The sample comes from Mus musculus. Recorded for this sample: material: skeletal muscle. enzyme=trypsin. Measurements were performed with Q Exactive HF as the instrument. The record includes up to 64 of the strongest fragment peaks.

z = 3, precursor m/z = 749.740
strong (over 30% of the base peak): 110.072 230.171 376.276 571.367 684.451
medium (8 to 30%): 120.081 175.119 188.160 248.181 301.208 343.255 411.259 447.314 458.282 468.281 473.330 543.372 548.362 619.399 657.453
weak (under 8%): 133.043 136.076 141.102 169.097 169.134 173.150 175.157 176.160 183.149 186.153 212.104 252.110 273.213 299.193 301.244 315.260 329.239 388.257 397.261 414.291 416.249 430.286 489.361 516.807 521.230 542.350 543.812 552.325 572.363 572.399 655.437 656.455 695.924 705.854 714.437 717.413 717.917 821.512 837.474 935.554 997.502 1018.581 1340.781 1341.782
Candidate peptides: {"[TMT6plex]-VELLHNPAFC[Carbamidomethyl]SMATAK[TMT6plex]": "99%"}
Modifications: a TMT 6/10/11-plex tag on the N-terminus, carbamidomethylation on C10 and a TMT 6/10/11-plex tag on K16 | Matched intensity: 70% | Cleavages seen: 14 of 15 | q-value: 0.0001 | Protein's organism: Mus musculus | Order taken from the database: S11-M12
Peak labels:
376.276,y1+
447.314,y2+
548.362,y3+
619.399,y4+
837.474,y6+
997.502,y7+
329.239,b1+
458.282,b2+
571.367,b3+
684.451,b4+
821.512,b5+
411.259,b5++
935.554,b6+
468.281,b6++
516.807,b7++
552.325,b8++
543.812,b8-NH3++
301.244,a1+
430.286,a2+
543.372,a3+
656.455,a4+
141.102,int. PA-CO
169.097,int. PA
212.104,int. NP
252.110,int. HN
110.072,immonium H
120.081,immonium F
133.043,immonium C(cam)
230.171,cleaved tag